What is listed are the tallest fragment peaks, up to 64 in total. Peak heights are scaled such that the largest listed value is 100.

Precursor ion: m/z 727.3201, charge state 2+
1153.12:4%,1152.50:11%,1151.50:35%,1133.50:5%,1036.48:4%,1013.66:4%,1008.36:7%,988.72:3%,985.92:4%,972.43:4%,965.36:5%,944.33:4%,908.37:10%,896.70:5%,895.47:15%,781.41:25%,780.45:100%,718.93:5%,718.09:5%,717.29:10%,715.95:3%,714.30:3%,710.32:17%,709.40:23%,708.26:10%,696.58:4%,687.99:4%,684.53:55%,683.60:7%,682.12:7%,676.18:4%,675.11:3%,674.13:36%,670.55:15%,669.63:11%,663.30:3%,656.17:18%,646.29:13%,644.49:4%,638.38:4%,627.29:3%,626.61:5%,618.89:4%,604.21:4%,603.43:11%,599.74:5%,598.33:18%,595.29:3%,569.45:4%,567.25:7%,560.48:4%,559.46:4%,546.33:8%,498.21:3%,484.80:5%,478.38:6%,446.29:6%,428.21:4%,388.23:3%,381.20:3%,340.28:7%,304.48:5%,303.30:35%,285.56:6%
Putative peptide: DSGGELDPHGADQR - secure
PTMs: none; Formula: C57H88N20O25; Calculated mass: 1452.6229 Da; From protein: Macrofage activating glycoprotein (M408DRAFT_332704, A0A0C2W8Q9); Residues: 143-156; Residues the ladder does not order: D1-E5, P8-H9, Q13-R14
Matched peaks:
1153.12:4% ?,1152.50:11% b12 iso1,1151.50:35% b12,1133.50:5% b12-H2O,1036.48:4% b11,1013.66:4% ?,1008.36:7% ?,988.72:3% ?,985.92:4% ?,972.43:4% ?,965.36:5% b10,944.33:4% ?,908.37:10% b9,896.70:5% ?,895.47:15% y8,781.41:25% y7 iso1,780.45:100% y7,718.93:5% ?,718.09:5% ?,717.29:10% ?,715.95:3% ?,714.30:3% ?,710.32:17% ?,709.40:23% ?,708.26:10% ?,696.58:4% ?,687.99:4% ?,684.53:55% ?,683.60:7% ?,682.12:7% ?,676.18:4% ?,675.11:3% b7 iso1,674.13:36% b7,670.55:15% ?,669.63:11% ?,663.30:3% ?,656.17:18% b7-H2O,646.29:13% a7,644.49:4% ?,638.38:4% ?,627.29:3% ?,626.61:5% ?,618.89:4% ?,604.21:4% ?,603.43:11% ?,599.74:5% ?,598.33:18% ?,595.29:3% ?,569.45:4% ?,567.25:7% ?,560.48:4% ?,559.46:4% b6,546.33:8% y5,498.21:3% ?,484.80:5% ?,478.38:6% ?,446.29:6% b5,428.21:4% b5-H2O,388.23:3% ?,381.20:3% ?,340.28:7% ?,304.48:5% ?,303.30:35% y2,285.56:6% ?

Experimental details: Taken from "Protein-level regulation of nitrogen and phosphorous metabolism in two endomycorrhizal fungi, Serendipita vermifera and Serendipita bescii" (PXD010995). The sample was taken from Serendipita vermifera MAFF 305830. Fungal material lysed in SDS buffer, proteins TCA-precipitated, denatured, reduced and trypsin-digested; peptides analysed by two-dimensional LC-MS/MS on an LTQ Orbitrap. Conditions of this sample: method: 2D LC-MS/MS, LTQ Orbitrap. Digestion protease: trypsin. Fragment m/z values are accurate only to about 0.5.